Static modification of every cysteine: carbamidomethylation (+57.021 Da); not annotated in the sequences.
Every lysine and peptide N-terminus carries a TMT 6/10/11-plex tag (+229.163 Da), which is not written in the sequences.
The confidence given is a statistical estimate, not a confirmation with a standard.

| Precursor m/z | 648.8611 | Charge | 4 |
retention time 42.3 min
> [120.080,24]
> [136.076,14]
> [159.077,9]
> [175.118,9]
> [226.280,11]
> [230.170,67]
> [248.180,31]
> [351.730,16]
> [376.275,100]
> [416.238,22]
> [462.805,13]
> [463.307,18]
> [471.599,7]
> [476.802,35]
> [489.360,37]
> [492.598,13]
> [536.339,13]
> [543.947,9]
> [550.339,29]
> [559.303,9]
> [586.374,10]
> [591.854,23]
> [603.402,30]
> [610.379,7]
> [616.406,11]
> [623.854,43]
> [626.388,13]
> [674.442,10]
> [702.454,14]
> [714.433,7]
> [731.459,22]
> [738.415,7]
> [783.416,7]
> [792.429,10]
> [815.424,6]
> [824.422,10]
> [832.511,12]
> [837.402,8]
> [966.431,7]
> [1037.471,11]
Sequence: KDIHFM[+15.9949]PCSGLTGANIK
Estimated confidence: uncertain, 50%
Other contenders: KDIHFM[+15.9949]PCSGLTGANLK, uncertain, 50%
The sequence fits with Ile and with Leu.
Fragment annotation, assuming the first: 376.275 (y1); 230.170 (tag ion); 623.854 (b6^2); 489.360 (y2); 476.802 (b4^2); 603.402 (y3); 550.339 (b5^2); 120.080 (immonium F); 731.459 (y5); 416.238 (b6^3); 351.730 (b2^2); 702.454 (b2); 832.511 (y6); 824.422 (b10^2); 674.442 (y4); 586.374 (y3-NH3); 159.077 (int TG); 714.433 (y5-NH3); 815.424 (b10-H2O^2)

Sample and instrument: The specimen is from Homo sapiens. Experimental condition: strain: SaOS-2; material: osteosarcoma cells; tmt mix: MST4 overexpression and empty vector control, three replicates each. Proteins were proteolysed with trypsin. Peptides were fragmented with HCD and the spectra were recorded on Orbitrap Fusion.